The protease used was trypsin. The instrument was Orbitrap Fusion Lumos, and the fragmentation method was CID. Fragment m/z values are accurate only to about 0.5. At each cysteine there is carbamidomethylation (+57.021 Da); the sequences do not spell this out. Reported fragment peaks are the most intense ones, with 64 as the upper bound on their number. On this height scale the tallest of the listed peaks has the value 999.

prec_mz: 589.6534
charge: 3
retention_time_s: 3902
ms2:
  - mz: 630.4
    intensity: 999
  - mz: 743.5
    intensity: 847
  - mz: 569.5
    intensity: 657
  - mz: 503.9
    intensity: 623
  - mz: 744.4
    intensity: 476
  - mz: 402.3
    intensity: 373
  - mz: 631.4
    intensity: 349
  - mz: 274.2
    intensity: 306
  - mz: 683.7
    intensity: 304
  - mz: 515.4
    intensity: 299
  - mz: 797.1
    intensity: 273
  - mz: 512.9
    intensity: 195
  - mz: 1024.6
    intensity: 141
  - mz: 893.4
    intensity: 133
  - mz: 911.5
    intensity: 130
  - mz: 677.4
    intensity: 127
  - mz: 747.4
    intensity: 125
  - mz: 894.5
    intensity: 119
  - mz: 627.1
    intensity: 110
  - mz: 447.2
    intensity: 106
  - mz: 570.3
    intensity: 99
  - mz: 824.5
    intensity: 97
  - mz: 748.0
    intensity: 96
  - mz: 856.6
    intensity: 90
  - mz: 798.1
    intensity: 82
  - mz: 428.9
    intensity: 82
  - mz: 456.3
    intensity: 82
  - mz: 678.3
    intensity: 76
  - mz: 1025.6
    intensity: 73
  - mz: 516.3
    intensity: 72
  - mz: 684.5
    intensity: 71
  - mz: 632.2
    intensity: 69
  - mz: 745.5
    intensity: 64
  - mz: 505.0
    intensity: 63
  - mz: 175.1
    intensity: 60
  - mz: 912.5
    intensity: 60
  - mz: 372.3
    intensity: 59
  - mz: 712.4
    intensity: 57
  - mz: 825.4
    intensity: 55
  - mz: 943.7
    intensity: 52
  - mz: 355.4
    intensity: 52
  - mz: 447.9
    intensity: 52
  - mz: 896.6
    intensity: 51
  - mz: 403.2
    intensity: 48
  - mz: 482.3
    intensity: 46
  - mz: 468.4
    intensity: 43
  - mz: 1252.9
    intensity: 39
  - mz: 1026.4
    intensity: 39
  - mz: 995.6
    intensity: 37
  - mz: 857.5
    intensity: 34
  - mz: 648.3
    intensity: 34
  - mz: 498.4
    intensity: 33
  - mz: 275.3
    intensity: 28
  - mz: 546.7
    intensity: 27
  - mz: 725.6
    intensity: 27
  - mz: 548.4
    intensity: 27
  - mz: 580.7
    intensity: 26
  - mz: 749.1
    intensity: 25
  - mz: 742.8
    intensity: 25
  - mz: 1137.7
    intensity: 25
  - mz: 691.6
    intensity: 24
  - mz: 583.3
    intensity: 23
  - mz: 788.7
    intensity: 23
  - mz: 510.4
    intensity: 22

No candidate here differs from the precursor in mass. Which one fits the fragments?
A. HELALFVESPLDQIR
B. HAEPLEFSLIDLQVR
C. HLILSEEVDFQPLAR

HAEPLEFSLIDLQVR, listed as B.

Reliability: 0.99
Matched peaks:
175.1 → y1+
274.2 → y2+
402.3 → y3+
515.4 → y4+
630.4 → y5+
743.5 → y6+
372.3 → y6++
856.6 → y7+
428.9 → y7++
943.7 → y8+
548.4 → b5+
677.4 → b6+
824.5 → b7+
911.5 → b8+
456.3 → b8++
1024.6 → b9+
512.9 → b9++
1137.7 → b10+
569.5 → b10++
627.1 → b11++
683.7 → b12++
747.4 → b13++
797.1 → b14++
498.4 → y4-NH3+
725.6 → y6-H2O+
893.4 → b8-H2O+
447.2 → b8-H2O++
503.9 → b9-H2O++
403.2 → y3+ isotope
516.3 → y4+ isotope
631.4 → y5+ isotope
744.4 → y6+ isotope
825.4 → b7+ isotope
857.5 → y7+ isotope
912.5 → b8+ isotope
1025.6 → b9+ isotope